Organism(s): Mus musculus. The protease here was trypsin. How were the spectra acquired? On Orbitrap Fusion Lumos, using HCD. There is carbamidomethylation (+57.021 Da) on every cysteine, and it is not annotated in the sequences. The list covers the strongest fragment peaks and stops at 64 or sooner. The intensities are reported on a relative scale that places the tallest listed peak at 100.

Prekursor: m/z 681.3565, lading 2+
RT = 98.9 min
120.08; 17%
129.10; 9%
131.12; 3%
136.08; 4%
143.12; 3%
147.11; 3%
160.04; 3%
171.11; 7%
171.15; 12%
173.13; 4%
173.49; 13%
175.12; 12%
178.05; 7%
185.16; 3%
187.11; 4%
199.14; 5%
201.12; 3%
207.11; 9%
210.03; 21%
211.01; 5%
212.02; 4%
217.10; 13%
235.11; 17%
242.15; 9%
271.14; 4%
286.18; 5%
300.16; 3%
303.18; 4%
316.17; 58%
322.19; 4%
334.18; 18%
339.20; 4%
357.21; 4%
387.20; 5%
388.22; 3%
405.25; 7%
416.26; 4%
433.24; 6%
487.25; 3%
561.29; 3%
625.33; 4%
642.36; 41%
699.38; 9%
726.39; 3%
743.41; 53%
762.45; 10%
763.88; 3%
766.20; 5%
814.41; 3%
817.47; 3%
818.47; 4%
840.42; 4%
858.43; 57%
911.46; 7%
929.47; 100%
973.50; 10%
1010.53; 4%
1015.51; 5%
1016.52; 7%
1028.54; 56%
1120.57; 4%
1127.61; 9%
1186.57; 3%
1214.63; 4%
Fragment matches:
175.12	y1
303.18	y2
416.26	y3
642.36	y5
743.41	y6
858.43	y7
929.47	y8
1028.54	y9
1127.61	y10
1214.63	y11
235.11	b2
334.18	b3
433.24	b4
625.33	y5-NH3
726.39	y6-NH3
840.42	y7-H2O
911.46	y8-H2O
1010.53	y9-H2O
217.10	b2-H2O
316.17	b3-H2O
207.11	a2
405.25	a4
143.12	VA-CO internal
171.11	VA internal
171.15	VV-CO internal
187.11	SV internal
199.14	VV internal
242.15	LQ internal
286.18	SVV internal
357.21	SVVA internal
120.08	immonium F
Peptide call: FSVVADTPELQR - 99%
Chemical formula: C60H96N16O20 | Explained intensity: 76% | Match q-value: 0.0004 | Source protein: LIM and SH3 domain protein 1 (Lasp1, Q61792) | Species: Mus musculus | Precursor neutral mass: 1360.698 Da | Order not shown by the fragments: P8-E9